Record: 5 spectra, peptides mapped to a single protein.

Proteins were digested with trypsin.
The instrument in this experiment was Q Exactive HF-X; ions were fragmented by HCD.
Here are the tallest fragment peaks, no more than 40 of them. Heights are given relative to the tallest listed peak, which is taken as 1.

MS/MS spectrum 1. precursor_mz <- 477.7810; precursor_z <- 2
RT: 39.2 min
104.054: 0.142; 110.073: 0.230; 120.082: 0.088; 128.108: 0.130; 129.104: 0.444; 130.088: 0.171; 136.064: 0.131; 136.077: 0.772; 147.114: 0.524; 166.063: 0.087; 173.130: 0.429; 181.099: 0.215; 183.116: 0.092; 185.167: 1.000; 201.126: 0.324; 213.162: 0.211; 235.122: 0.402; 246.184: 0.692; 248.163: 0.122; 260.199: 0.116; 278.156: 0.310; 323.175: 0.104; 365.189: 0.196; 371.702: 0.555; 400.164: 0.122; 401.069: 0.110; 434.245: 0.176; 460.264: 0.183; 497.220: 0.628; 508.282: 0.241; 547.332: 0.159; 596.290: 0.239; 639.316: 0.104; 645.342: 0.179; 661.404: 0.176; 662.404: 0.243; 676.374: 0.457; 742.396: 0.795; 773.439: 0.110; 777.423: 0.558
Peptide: IVPHFDVK
Confidence in the match: very strong
Fragment matches: y1 (147.11), y2 (246.18), y4 (508.28), y5 (645.34), y5++ (323.18), y6 (742.40), y6++ (371.70), b2 (213.16), y1-H2O (129.10), y1-NH3 (130.09), a2 (185.17), int PH (235.12), int HFD (400.16), int PHFD (497.22), int PHFDV (596.29), imm H (110.07), imm F (120.08)

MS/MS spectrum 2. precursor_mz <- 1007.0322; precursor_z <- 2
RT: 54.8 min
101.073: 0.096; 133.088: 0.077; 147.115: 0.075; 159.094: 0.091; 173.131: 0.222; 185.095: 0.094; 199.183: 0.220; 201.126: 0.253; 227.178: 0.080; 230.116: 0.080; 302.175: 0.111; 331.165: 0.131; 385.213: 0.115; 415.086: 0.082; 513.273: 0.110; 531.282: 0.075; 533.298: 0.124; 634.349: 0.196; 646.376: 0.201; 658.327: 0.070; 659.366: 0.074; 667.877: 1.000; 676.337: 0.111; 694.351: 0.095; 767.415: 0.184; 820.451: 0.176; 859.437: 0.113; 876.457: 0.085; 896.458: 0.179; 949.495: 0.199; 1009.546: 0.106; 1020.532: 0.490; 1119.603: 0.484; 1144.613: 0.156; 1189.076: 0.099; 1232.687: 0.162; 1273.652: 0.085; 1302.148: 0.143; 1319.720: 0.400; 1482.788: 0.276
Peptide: TVTTQYSIVAESVTGSLEK
Confidence in the match: very strong
Fragment matches: y1 (147.12), y5 (533.30), y6 (634.35), y8 (820.45), y9 (949.50), y10 (1020.53), y11 (1119.60), y12 (1232.69), y13 (1319.72), y14 (1482.79), b2 (201.13), b3 (302.18), b5 (531.28), b6 (694.35), b4-H2O (385.21), b5-H2O (513.27), b6-H2O (676.34), b8-H2O (876.46), a2 (173.13), int TQ (230.12), int TTQ (331.17), imm Q (101.07)

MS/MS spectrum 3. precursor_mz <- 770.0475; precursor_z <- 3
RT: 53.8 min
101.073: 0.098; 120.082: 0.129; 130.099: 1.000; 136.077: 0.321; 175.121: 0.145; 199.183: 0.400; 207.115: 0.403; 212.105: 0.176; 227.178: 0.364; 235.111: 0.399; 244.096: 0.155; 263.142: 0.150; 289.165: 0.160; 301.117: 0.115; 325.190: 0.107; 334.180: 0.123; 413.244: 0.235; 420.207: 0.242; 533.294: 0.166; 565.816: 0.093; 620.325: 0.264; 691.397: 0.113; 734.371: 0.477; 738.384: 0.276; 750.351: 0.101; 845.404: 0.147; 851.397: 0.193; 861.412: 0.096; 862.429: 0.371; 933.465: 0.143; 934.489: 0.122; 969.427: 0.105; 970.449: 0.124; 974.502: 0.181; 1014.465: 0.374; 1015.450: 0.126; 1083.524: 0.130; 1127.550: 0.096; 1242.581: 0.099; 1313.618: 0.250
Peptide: AYVFGHWLTANDAQNSLMNR
Confidence in the match: very strong
Fragment matches: y1 (175.12), y2 (289.17), y3 (420.21), y4 (533.29), y5 (620.33), y6 (734.37), y7 (862.43), y8 (933.47), b2 (235.11), b3 (334.18), b7 (861.41), b8 (974.50), y7-NH3 (845.40), a2 (207.12), int YV (263.14), int AND (301.12), imm Q (101.07), imm F (120.08), imm Y (136.08)

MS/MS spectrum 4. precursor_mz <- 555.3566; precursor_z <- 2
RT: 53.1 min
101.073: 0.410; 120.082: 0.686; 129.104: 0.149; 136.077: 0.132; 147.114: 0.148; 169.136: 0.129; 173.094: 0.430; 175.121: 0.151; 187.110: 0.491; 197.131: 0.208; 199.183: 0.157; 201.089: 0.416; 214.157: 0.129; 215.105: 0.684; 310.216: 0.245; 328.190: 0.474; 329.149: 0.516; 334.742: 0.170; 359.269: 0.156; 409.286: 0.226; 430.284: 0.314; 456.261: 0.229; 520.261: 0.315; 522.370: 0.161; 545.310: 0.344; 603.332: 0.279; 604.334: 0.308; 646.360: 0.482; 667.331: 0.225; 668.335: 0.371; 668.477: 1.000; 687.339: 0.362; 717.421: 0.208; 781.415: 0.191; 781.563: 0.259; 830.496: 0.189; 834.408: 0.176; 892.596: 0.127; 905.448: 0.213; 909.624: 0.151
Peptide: AEQLPVIVLK
Confidence in the match: very strong
Fragment matches: y1 (147.11), y3 (359.27), y6 (668.48), y6++ (334.74), y7 (781.56), y8 (909.62), b2 (201.09), b3 (329.15), y1-H2O (129.10), y8-NH3 (892.60), a2 (173.09), int LPV (310.22), int PVIV (409.29), int PVIVL (522.37), imm Q (101.07)
Probable co-eluting peptide: KGGDDTLFALTNGVVR, charge 3, m/z 554.97; its peaks: y1 (175.12), y4 (430.28), b7 (687.34), b8 (834.41), b9 (905.45)

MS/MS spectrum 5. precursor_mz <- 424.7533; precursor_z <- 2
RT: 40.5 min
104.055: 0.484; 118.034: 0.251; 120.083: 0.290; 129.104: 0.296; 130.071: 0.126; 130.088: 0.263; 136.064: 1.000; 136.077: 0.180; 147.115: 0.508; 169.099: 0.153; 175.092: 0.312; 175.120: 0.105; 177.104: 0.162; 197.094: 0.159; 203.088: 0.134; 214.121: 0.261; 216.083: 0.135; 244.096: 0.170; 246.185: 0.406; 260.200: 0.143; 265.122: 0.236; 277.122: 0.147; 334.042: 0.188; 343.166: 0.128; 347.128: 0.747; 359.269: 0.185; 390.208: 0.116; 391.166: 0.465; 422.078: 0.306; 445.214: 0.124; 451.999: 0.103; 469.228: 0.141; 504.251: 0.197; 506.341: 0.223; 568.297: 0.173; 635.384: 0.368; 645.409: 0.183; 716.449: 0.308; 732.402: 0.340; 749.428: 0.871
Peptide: VNEFIVK
Confidence in the match: very strong
Fragment matches: y1 (147.12), y2 (246.19), y3 (359.27), y4 (506.34), y5 (635.38), y6 (749.43), b2 (214.12), b3 (343.17), y1-H2O (129.10), y1-NH3 (130.09), y6-NH3 (732.40), b2-NH3 (197.09), int EFI (390.21), int NEF (391.17), int NEFI (504.25), imm F (120.08)

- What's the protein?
  DNA polymerase III polC-type (KII88_07480, A0AB35G0L3, Leuconostoc gelidum).

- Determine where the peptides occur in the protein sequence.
  AEQLPVIVLK (171-180), AYVFGHWLTANDAQNSLMNR (243-262), VNEFIVK (263-269), TVTTQYSIVAESVTGSLEK (681-699), IVPHFDVK (780-787).

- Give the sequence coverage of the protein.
  64 of 801 residues; coverage 8%.